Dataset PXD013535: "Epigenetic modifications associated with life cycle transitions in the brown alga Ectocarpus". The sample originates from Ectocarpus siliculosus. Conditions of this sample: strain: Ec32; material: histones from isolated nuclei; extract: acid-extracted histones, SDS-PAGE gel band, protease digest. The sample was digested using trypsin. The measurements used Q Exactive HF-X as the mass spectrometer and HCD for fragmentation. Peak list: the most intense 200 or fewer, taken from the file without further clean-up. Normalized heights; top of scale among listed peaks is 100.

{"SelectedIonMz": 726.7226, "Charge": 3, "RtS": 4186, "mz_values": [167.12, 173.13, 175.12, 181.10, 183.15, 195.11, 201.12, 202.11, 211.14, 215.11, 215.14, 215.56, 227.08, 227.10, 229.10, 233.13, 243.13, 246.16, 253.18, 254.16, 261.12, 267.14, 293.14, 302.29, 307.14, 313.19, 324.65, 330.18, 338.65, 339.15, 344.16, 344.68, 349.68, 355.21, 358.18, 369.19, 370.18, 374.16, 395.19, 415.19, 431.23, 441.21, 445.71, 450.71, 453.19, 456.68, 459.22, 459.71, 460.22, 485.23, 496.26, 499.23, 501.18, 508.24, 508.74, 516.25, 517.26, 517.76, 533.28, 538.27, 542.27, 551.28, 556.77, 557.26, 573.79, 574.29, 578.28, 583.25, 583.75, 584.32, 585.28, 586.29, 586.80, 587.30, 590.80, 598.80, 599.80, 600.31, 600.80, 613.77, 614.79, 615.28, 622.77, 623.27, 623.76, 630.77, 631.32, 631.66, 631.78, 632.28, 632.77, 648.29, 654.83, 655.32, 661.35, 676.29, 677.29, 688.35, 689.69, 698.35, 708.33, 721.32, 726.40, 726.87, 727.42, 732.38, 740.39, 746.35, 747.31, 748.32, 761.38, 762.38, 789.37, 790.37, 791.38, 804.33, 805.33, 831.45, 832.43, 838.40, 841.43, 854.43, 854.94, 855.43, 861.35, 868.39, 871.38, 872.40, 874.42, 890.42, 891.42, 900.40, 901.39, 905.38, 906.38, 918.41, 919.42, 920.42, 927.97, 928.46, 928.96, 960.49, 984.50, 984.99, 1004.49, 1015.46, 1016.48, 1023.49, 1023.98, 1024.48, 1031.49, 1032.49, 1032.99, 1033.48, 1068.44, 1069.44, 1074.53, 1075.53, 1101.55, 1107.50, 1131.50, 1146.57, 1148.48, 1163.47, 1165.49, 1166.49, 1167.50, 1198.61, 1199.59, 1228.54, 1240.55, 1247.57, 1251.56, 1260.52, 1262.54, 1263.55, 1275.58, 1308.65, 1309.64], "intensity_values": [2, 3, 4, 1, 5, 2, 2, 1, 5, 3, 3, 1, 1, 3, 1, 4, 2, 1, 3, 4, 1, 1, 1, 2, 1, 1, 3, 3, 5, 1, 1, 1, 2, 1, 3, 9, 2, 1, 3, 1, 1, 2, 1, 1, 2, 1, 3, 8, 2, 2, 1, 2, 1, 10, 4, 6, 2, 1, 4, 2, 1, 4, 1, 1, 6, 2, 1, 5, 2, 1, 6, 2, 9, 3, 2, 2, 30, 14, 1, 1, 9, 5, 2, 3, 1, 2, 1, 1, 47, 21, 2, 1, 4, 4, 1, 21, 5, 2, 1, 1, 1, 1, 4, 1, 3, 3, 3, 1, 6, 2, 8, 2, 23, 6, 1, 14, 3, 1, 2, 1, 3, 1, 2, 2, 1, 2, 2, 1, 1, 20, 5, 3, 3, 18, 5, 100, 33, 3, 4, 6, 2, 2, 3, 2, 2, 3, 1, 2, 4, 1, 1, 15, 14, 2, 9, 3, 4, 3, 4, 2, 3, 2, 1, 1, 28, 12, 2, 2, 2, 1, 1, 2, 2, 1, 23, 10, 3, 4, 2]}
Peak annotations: y1 175.12, a2 183.15, b2 211.14, y6-NH3(2+) 358.18, y11(2+) 654.83, y5 661.35, y6 732.38, y7 831.45, y16(2+) 854.43, y17(2+) 927.97, y17(2+) 13C 928.46, y17(2+) 13C2 928.96, y8 960.49, y18(2+) 984.50, y9 1074.53, y9 13C 1075.53, y11 1308.65, y11 13C 1309.64
Putative peptide: IPLFSAAGLPHNEVAAQIC(pam)R [unlikely, 35%]